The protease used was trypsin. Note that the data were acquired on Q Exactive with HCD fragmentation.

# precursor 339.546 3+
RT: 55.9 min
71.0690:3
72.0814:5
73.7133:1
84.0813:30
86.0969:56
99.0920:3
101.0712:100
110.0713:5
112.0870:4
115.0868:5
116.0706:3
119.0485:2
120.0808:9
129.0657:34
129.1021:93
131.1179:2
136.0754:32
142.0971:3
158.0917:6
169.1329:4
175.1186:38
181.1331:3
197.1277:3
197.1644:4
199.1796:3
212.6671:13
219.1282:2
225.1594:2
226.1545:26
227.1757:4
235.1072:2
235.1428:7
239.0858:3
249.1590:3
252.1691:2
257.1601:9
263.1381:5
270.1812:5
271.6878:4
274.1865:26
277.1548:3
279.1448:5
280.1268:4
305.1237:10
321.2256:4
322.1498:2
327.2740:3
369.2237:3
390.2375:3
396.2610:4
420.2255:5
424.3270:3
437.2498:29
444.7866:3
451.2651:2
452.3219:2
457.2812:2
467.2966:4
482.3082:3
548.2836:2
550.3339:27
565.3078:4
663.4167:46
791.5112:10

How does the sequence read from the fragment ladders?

Converting the precursor at m/z 339.546 (3+) to neutral mass gives 1015.616 Da.

y-ion series, C-terminus onward, starting at 19.018 (water plus a proton):
y1 175.1186: +156.1008 = R
y2 274.1865: +99.0679 = V
y3 437.2498: +163.0633 = Y
y4 550.3339: +113.0841 = L/I
y5 663.4167: +113.0828 = L/I
y6 791.5112: +128.0945 = K
From the final y ion to the whole peptide (MH+): 225.11 = a gap (could be P + Q, in either order)

b series (read from the N-terminus; start 1.007, a proton):
b? 129.0657: +128.0584 = a gap (could be Q, or A + G, in either order)
b? 467.2966: +338.2309 = a stretch that the mass alone does not identify

Joining the ladders at b 129.0657 and y 791.5112: 97.05 = P

Sequence with mass gaps: <128.0584>PKLLYVR. I and L are not distinguished.

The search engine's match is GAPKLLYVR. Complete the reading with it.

128.0584: GA, 128.059 by calculation
Its calculated mass is 1015.618 Da, and the precursor gives 1015.616.

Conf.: high, 99%
Ion assignments: a2 101.0712; Imm-L/I 86.0969; y5 663.4167; y1 175.1186; b2 129.0657; Imm-Y 136.0754; Imm-K-17 84.0813; y3 437.2498; y4 550.3339; internal PK 226.1545; y2 274.1865; y6 791.5112; y2-17 257.1601; internal YV-28 235.1428; y1-17 158.0917; Imm-V 72.0814; internal YV 263.1381; y3-17 420.2255; Imm-R-17 112.0870; y6^2 396.2610; b5 467.2966; internal LL 227.1757; internal LL-28 199.1796; internal LLY 390.2375; internal LY 277.1548; y7^2 444.7866; internal LY-28 249.1590; internal PKLL 452.3219; y3^2 219.1282